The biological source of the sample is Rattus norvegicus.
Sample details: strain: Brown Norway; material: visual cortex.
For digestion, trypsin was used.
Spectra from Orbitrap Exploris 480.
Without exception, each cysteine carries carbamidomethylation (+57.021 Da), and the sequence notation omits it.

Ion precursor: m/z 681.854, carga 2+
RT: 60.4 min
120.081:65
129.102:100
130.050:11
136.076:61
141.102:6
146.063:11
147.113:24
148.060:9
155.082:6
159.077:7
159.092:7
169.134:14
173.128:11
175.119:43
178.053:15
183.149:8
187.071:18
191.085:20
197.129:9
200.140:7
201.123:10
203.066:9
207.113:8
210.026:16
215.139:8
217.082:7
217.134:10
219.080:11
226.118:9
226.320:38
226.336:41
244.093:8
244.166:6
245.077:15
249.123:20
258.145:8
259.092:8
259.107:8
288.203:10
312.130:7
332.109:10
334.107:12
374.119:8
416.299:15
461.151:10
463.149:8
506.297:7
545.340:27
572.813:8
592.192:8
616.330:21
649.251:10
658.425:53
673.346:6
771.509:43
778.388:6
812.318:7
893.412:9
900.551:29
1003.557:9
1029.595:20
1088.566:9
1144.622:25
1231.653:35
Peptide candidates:
* MSDEEILEKLR (confidence 99%)
Mods: none
Formula: C57H99N15O21S
Calculated mass: 1361.6861 Da
Bond coverage: 10 of 10
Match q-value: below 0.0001
Protein match: Serine/threonine-protein kinase PAK 1 (Pak1, P35465)
Species: Rattus norvegicus
Neutral mass: 1361.693 Da
Order taken from the database: none
Assigned peaks: y1 175.12 | a2 191.09 | b2 219.08 | y2 288.20 | internal-SDE 332.11 | b3 334.11 | internal-DEE 374.12 | y3 416.30 | internal-SDEE 461.15 | b4 463.15 | y8-H2O^2 506.30 | y4 545.34 | y9^2 572.81 | b5 592.19 | y10^2 616.33 | y5 658.43 | y6 771.51 | y7 900.55 | y8 1029.60 | y9 1144.62 | y10 1231.65